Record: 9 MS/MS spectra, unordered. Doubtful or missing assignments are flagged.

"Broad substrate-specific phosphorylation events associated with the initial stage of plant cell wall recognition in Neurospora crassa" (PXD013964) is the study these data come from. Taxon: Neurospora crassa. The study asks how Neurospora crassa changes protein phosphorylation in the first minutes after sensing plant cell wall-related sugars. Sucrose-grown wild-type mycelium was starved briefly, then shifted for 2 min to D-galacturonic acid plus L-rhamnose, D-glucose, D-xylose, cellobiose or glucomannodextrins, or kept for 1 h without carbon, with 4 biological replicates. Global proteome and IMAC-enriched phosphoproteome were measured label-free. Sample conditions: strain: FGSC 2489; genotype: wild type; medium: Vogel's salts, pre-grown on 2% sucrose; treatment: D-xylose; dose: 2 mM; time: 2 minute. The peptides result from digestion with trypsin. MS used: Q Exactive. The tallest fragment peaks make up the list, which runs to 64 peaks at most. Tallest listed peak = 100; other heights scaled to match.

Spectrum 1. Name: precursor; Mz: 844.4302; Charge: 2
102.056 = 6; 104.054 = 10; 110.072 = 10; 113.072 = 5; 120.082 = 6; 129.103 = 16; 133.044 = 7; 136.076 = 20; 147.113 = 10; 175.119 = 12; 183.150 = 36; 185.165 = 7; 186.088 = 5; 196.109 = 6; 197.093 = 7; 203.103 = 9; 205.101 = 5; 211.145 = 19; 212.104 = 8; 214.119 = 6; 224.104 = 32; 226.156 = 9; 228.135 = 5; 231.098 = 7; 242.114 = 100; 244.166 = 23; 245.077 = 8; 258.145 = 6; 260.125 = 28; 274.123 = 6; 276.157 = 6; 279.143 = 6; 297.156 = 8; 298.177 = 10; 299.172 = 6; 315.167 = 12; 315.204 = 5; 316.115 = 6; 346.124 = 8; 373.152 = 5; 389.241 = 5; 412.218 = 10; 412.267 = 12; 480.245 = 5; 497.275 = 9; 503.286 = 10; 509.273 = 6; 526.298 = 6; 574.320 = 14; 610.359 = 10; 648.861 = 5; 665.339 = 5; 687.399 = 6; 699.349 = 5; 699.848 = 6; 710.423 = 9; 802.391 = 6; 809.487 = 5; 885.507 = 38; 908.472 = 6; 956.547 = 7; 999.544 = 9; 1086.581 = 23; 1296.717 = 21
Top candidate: TEDEANAFVALNPAPK as its M+1 isotope
Confidence: fairly high, 85%
Close rivals: anything else - very low, 15%
Share of listed intensity explained: 19%
Measured neutral mass: 1686.846 Da (M+1 peak)
Order not shown by the fragments: T1-E2, E4-A7, A10-L11, N12-P13
What each peak is: {"Imm-E": 102.056, "Imm-F": 120.082, "y1-H2O": 129.103, "y1": 147.113, "a2": 203.103, "y2-H2O": 226.156, "b2": 231.098, "y2": 244.166, "y3-NH3": 298.177, "y3": 315.204, "b3": 346.124, "y5-NH3": 509.273, "y5": 526.298, "y7": 710.423, "y8": 809.487, "y9": 956.547}

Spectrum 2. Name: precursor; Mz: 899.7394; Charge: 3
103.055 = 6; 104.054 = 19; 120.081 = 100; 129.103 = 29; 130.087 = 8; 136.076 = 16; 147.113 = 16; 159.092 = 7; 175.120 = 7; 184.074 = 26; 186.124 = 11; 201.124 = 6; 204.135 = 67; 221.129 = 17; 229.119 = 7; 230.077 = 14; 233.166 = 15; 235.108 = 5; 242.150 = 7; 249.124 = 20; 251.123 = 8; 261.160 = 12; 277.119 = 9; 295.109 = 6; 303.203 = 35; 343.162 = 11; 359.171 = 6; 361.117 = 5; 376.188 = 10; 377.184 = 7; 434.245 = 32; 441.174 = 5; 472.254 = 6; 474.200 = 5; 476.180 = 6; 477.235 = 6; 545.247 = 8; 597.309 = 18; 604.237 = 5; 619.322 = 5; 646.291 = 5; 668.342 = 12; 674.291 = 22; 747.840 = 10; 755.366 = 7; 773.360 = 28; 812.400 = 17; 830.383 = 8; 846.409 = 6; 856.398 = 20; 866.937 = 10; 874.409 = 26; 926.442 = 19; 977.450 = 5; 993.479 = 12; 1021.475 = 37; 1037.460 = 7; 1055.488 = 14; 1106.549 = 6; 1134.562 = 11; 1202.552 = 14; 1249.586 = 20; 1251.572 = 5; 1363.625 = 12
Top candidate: SWRDEVTFLDNMFENGSAYMVGK as its M+1 isotope
Confidence: high, 99%
Share of listed intensity explained: 84%
Measured neutral mass: 2696.196 Da (M+1 peak)
Order not shown by the fragments: S1-D4, G16-S17
What each peak is: {"Imm-M": 104.054, "Imm-F": 120.081, "y1-H2O": 129.103, "y1-NH3": 130.087, "Imm-Y": 136.076, "y1": 147.113, "Imm-W": 159.092, "y2-H2O": 186.124, "internal VT": 201.124, "y2": 204.135, "internal TF-CO": 221.129, "internal EV": 229.119, "internal DN": 230.077, "internal FL-CO": 233.166, "internal AY": 235.108, "internal TF": 249.124, "internal FL": 261.160, "internal FE": 277.119, "y3": 303.203, "internal LDN": 343.162, "internal DNM": 361.117, "internal FLD": 376.188, "y4": 434.245, "internal LDNM": 474.200, "internal EVTF": 477.235, "b4": 545.247, "y5": 597.309, "a5": 646.291, "y6": 668.342, "b5": 674.291, "b12(2+)": 747.840, "b6": 773.360, "y8": 812.400, "a7": 846.409, "b7-H2O": 856.398, "b7": 874.409, "y9": 926.442, "a8": 993.479, "b8": 1021.475, "y10": 1055.488, "b9": 1134.562, "y11": 1202.552, "b10": 1249.586, "b11": 1363.625}

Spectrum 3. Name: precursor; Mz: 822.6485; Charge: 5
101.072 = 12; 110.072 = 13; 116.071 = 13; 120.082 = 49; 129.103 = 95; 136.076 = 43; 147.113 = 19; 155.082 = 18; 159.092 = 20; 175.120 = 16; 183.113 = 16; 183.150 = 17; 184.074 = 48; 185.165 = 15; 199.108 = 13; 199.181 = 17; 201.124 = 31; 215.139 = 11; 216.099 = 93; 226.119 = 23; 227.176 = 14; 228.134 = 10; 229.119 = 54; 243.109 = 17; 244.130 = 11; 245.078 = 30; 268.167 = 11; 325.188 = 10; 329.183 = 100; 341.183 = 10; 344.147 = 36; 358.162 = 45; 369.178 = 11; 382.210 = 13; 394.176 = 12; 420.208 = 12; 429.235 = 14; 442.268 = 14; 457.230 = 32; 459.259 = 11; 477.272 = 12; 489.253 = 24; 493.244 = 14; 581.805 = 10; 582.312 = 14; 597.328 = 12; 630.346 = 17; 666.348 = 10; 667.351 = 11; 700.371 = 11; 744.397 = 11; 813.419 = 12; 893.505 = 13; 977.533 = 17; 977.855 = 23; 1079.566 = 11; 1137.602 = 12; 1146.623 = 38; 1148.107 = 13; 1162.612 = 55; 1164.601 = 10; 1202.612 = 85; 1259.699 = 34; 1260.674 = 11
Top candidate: IDEVLGPLNQVYFTVKPQTGIVATSFKPGDKVFVGSEK as its M+1 isotope
Confidence: fairly high, 85%
Close rivals: anything else - very low, 15%
Share of listed intensity explained: 47%
Measured neutral mass: 4108.206 Da (M+1 peak)
Order not shown by the fragments: I1-D2, L5-Q10, Y12-K16, P17-A23, T24-K27, P28-D30, K31-V32, F33-V34, G35-E37
What each peak is: {"Imm-Q": 101.072, "Imm-F": 120.082, "y1-H2O": 129.103, "Imm-Y": 136.076, "y1": 147.113, "a2": 201.124, "internal VGS-H2O": 226.119, "b2": 229.119, "internal VGS": 244.130, "internal LGP": 268.167, "internal PLN": 325.188, "internal DEV": 344.147, "b3": 358.162, "internal GPLN": 382.210, "y4": 420.208, "a4": 429.235, "b4": 457.230, "y11(2+)": 581.805, "y11(2+) isotope": 582.312, "y6": 666.348, "y6 isotope": 667.351, "y15(2+)": 813.419, "y8": 893.505, "y27(3+)": 977.533, "b10": 1079.566, "y22-H2O(2+)": 1137.602, "y22(2+)": 1146.623, "b21-H2O(2+)": 1148.107, "y11": 1162.612}

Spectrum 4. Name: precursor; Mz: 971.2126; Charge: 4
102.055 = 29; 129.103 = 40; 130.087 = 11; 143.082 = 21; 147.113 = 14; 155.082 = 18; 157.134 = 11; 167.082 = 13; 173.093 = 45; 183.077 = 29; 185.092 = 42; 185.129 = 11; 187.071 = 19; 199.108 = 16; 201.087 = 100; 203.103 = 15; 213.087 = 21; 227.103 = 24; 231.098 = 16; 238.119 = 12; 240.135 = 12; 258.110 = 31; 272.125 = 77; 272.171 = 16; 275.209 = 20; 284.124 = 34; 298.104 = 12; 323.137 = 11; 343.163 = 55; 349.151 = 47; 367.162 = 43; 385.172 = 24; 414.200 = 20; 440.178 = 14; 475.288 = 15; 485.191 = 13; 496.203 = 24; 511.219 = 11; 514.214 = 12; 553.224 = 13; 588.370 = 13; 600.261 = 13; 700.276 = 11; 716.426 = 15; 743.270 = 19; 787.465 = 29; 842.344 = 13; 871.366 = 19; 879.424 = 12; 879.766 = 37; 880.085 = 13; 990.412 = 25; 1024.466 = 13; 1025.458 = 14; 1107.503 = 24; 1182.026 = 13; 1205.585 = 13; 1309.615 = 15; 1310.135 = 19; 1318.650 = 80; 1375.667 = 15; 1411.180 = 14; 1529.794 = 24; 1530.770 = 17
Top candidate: EATTEGEAAAEAIPEEEEEKHVSYSEYLAQLAEKK as its M+2 isotope
Confidence: fairly high, 90%
Share of listed intensity explained: 57%
Measured neutral mass: 3880.821 Da (M+2 peak)
Order not shown by the fragments: E1-A2, T3-I13, P14-E15, E16-V22, S23-L28, A32-E33
What each peak is: {"a1": 102.055, "y1-H2O": 129.103, "y1-NH3": 130.087, "y1": 147.113, "a2": 173.093, "b2-H2O": 183.077, "b2": 201.087, "internal GEA": 258.110, "internal EAA": 272.125, "y2": 275.209, "b3-H2O": 284.124, "internal EAAA": 343.163, "b4-H2O": 385.172, "y4": 475.288, "internal PEEE": 485.191, "b5-H2O": 514.214, "y5": 588.370, "b7-H2O": 700.276, "y6": 716.426, "internal PEEEEE": 743.270, "y7": 787.465, "b9-H2O": 842.344, "y22(3+)": 879.424, "y22(3+) isotope": 879.766, "y20(2+)": 1205.585, "y22-H2O(2+)": 1309.615, "y22-NH3(2+)": 1310.135, "y22(2+)": 1318.650, "y13": 1529.794}

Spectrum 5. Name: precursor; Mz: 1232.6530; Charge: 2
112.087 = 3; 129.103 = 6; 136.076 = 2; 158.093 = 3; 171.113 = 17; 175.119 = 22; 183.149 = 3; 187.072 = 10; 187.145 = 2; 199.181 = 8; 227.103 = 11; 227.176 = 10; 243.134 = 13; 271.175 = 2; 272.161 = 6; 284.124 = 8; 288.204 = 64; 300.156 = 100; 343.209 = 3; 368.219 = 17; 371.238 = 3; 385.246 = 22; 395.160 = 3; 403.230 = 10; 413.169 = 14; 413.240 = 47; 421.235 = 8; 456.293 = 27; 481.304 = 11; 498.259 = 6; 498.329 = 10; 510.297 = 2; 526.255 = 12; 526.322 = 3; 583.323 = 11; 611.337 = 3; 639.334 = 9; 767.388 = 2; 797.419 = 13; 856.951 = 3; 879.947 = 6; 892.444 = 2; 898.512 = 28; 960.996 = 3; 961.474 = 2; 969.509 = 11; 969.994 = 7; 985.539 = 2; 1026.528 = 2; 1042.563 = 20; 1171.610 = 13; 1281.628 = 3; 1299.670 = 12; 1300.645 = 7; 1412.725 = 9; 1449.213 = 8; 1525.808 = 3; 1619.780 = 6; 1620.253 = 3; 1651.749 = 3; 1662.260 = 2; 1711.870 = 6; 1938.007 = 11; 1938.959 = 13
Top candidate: IGELLPEGELLQ(+0.98)EGSPGNKVDLR
Confidence: fairly high, 85%
Close rivals: anything else - very low, 15%
Mass error: +2.3 ppm
Share of listed intensity explained: 71%
Measured neutral mass: 2463.291 Da
Order not shown by the fragments: I1-G2, P6-E7, G8-L11, P16-V20
What each peak is: {"Imm-R-NH3": 112.087, "y1-NH3": 158.093, "b2": 171.113, "y1": 175.119, "internal GE": 187.072, "internal LL-CO": 199.181, "internal PE": 227.103, "internal LL": 227.176, "internal EL": 243.134, "y2-NH3": 271.175, "a3": 272.161, "internal PEG": 284.124, "y2": 288.204, "b3": 300.156, "a4": 385.246, "y3": 403.230, "internal PEGE": 413.169, "b4": 413.240, "a5": 498.329, "internal PEGEL": 526.255, "b5": 526.322, "internal PEGELL": 639.334, "y16(2+)": 856.951, "y8": 898.512, "y18-H2O(2+)": 960.996, "y18-NH3(2+)": 961.474, "y18(2+)": 969.994, "y9": 985.539, "y19(2+)": 1026.528, "y10": 1042.563, "y11": 1171.610, "y12": 1300.645, "y18": 1938.959}

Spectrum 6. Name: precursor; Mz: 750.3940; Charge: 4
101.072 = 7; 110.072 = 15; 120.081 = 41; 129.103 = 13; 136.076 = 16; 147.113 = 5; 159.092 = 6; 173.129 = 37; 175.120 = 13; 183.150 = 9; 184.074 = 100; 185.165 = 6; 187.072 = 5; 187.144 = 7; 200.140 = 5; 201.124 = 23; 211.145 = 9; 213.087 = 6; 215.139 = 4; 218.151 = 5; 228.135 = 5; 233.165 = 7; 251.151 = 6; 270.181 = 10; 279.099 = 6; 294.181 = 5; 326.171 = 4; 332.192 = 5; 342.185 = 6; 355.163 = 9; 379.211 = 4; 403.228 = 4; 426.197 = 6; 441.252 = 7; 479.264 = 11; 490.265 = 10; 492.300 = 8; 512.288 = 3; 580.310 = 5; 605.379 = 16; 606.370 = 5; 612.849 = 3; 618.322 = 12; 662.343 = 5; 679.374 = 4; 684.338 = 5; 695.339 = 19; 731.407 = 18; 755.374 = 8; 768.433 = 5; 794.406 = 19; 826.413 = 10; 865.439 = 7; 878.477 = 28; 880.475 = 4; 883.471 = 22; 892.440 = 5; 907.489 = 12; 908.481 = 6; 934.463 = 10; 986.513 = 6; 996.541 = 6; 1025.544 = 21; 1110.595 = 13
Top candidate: TVPIMVADGAAPPVSQADVASILDTVFNAK as its M+1 isotope
Confidence: fairly high, 85%
Close rivals: anything else - very low, 15%
Share of listed intensity explained: 33%
Measured neutral mass: 2997.547 Da (M+1 peak)
Order not shown by the fragments: T1-V2, P3-A11, P12-I22, T25-V26
What each peak is: {"Imm-Q": 101.072, "Imm-F": 120.081, "y1-H2O": 129.103, "y1": 147.113, "a2": 173.129, "y2-H2O": 200.140, "b2": 201.124, "y2": 218.151, "a3": 270.181, "internal PPV": 294.181, "y3": 332.192, "internal PIM": 342.185, "internal VPIM": 441.252, "y4": 479.264, "internal PIMVA": 512.288, "internal PPVSQA": 580.310, "y6-NH3": 662.343, "y6": 679.374, "y7": 794.406, "y17-H2O(2+)": 880.475, "y8": 907.489, "y19(2+)": 986.513}

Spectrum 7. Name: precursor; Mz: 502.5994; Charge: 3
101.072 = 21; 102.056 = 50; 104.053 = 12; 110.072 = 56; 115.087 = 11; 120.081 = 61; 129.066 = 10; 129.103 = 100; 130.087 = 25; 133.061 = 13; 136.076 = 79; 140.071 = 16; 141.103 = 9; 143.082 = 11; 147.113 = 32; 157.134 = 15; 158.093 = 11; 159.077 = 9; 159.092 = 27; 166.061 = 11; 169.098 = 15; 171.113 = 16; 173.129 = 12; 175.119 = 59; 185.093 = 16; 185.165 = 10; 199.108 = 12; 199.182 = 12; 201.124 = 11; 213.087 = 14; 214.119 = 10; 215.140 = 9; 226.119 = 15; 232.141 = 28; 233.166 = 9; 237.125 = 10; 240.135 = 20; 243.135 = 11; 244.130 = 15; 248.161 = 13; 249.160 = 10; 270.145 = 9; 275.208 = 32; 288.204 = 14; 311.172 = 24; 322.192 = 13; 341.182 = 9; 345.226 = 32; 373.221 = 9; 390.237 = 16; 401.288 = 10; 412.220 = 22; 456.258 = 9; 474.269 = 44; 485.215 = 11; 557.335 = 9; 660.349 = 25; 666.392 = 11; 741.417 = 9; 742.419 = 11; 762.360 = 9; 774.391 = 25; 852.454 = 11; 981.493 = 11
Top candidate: TPAAAIEGQ(+0.98)YIDKK
Confidence: fairly high, 95%
Mass error: -0.6 ppm
Share of listed intensity explained: 37%
Measured neutral mass: 1504.776 Da
Order not shown by the fragments: T1-P2, G8-I11
What each peak is: {"Imm-E": 102.056, "y1-H2O": 129.103, "y1-NH3": 130.087, "Imm-Y": 136.076, "y1": 147.113, "a2": 171.113, "b2": 199.108, "internal AAA": 214.119, "internal PAA": 240.135, "b3": 270.145, "y2": 275.208, "internal PAAA": 311.172, "b4": 341.182, "y3": 390.237, "b5": 412.220, "y7": 852.454, "y8": 981.493}

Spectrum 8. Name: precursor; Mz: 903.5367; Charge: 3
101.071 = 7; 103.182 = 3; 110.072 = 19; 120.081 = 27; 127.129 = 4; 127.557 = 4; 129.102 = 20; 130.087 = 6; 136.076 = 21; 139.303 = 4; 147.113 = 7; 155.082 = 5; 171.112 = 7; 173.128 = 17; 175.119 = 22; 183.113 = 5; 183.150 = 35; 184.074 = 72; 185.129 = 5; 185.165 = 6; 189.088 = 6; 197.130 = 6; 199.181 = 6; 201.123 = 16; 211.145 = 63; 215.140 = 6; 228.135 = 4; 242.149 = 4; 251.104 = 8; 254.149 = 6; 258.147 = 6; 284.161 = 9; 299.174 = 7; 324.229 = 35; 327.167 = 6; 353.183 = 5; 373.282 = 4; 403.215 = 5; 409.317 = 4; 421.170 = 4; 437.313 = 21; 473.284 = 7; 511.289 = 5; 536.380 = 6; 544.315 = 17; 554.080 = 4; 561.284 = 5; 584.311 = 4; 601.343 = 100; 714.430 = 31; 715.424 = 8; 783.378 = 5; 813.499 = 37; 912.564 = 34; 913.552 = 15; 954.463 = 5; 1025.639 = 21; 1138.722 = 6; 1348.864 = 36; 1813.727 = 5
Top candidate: TSITSAINSSAGVAVPLILVVLGANLAR as its M+1 isotope
Confidence: fairly high, 85%
Close rivals: TSITSAIN(+0.98)SSAGVAVPLILVVLGANLAR - very low, 5%
Share of listed intensity explained: 47%
Measured neutral mass: 2707.588 Da (M+1 peak)
Order not shown by the fragments: T1-S2, I3-T4, S5-A6, I7-V15, P16-L17, N25-A27
What each peak is (top candidate): {"y1": 175.119, "b2": 189.088, "internal AGV": 228.135, "internal LGA": 242.149, "b3-H2O": 284.161, "internal AIN": 299.174, "internal PLI": 324.229, "b4": 403.215, "internal PLIL": 437.313, "y4": 473.284, "internal PLILV": 536.380, "y5": 544.315, "b6": 561.284, "y6-NH3": 584.311, "y6": 601.343, "y7": 714.430, "y8": 813.499, "y9": 912.564, "y10": 1025.639, "y11": 1138.722, "y13": 1348.864}

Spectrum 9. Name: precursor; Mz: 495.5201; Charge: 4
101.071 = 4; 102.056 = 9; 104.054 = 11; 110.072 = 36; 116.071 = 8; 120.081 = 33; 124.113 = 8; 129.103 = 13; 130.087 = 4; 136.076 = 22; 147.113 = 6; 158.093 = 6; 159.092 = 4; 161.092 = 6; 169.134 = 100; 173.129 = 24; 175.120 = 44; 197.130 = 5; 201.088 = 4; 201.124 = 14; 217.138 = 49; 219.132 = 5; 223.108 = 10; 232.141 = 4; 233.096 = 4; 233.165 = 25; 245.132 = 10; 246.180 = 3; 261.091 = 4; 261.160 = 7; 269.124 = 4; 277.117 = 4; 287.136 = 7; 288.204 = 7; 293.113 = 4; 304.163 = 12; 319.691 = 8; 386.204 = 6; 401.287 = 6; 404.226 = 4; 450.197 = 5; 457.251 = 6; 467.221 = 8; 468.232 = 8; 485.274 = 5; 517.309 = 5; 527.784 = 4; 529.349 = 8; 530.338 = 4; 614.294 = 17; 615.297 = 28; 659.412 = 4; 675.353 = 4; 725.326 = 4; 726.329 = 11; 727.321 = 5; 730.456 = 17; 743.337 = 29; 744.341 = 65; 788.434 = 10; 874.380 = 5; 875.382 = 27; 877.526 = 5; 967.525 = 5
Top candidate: LRRPDWVMQEHGAILR as its M+2 isotope
Confidence: medium, 65%
Close rivals: LRRPDWVMQ(+0.98)EHGAILR as its M+1 isotope - very low, 10%; anything else - very low, 25%
Measured neutral mass: 1978.051 Da (M+2 peak)
What each peak is (top candidate): {"Imm-Q": 101.071, "Imm-E": 102.056, "Imm-M": 104.054, "Imm-H": 110.072, "y1-NH3": 158.093, "Imm-W": 159.092, "y1": 175.120, "y2": 288.204, "b5(2+)": 319.691, "y3": 401.287, "b8(2+)": 527.784, "y5": 529.349}